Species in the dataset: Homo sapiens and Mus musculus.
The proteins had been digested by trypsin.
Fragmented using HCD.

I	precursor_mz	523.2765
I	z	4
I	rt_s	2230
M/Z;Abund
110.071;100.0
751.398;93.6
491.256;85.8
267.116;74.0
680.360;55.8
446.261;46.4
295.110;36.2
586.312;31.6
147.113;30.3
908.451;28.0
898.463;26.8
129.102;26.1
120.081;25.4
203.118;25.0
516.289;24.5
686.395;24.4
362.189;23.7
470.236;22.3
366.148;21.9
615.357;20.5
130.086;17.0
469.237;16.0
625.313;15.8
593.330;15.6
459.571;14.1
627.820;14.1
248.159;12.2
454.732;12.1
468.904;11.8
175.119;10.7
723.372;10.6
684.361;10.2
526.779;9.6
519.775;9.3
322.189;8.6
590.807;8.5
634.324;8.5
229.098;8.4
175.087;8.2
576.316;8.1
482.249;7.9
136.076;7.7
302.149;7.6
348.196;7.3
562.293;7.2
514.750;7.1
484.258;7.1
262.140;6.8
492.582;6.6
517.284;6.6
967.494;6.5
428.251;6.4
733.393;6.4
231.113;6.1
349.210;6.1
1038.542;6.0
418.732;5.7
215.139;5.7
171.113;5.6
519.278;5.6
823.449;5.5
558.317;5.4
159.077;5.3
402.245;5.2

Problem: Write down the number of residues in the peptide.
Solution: A total of 20 residues.

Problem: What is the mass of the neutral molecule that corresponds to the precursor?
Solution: Evaluating 4 × (m/z − 1.00728) gives 2089.077 Da.

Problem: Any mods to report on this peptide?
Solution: No modification to report.

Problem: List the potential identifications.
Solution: RINMAHLCIAGSHAVNGVAR, 99%

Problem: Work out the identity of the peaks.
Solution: y_1 (175.12); y_4 (402.25); y_5 (516.29); y_6 (615.36); y_7 (686.40); y_8 (823.45); y_10(2+) (484.26); y_11 (1038.54); y_11(2+) (519.78); y_12(2+) (576.32); y_13(2+) (627.82); y_14(2+) (684.36); b_5 (586.31); b_6 (723.37); b_6(2+) (362.19); b_7(2+) (418.73); b_8(2+) (470.24); b_9(2+) (526.78); b_10(2+) (562.29); b_11(2+) (590.81); b_12(2+) (634.32); b_13(3+) (468.90); b_14(3+) (492.58); b_12-H2O(2+) (625.31); a_5 (558.32); internal-AHL (322.19); Imm-H (110.07); b_13(3+) 13C (469.24)